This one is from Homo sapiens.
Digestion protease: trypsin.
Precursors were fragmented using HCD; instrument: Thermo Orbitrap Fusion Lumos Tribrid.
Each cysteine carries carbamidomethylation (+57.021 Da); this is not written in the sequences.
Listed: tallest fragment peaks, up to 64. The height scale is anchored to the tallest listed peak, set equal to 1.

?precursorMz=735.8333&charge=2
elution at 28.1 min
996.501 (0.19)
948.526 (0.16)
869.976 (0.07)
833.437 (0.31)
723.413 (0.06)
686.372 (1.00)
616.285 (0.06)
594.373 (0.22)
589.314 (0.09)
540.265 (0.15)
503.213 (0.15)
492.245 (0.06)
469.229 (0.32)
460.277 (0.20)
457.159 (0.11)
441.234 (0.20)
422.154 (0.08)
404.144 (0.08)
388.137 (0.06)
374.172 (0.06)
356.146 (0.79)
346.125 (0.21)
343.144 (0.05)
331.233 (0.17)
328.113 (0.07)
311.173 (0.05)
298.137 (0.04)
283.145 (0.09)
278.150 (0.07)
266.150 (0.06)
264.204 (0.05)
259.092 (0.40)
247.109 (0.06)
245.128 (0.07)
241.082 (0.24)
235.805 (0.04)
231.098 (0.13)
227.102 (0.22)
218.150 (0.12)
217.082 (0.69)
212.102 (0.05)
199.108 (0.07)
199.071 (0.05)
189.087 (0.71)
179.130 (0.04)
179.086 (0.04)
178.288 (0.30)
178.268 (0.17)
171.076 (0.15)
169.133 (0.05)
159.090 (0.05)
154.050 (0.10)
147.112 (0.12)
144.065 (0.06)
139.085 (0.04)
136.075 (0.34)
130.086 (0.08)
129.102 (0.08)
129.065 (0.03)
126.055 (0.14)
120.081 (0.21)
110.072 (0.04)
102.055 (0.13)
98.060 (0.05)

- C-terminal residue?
  Lysine, symbol K.

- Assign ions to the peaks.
  147.112: y1, 218.150: y2, 331.233: y3, 460.277: y4, 589.314: y5, 686.372: y6, 833.437: y7, 996.501: y8, 217.082: b2, 346.125: b3, 129.102: y1-18, 130.086: y1-17, 199.071: b2-18, 328.113: b3-18, 457.159: b4-18, 189.087: a2, 199.108: internal PE-28, 227.102: internal PE, 231.098: internal EE-28, 241.082: internal EE-18, 245.128: internal FP, 259.092: internal EE, 356.146: internal PEE, 374.172: internal FPE, 388.137: internal EEE, 404.144: internal EEY-18, 422.154: internal EEY, 469.229: internal PEEI, 503.213: internal FPEE, 540.265: internal PEEIA, 102.055: immonium E, 120.081: immonium F, 136.075: immonium Y

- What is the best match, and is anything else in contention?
  1. SEEEYFPEEIAK, 0.99

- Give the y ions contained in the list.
  y1, y2, y3, y4, y5, y6, y7 and y8.

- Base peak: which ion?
  Identity of m/z 686.372: y6 - the last 6 residues (PEEIAK), charge 1+.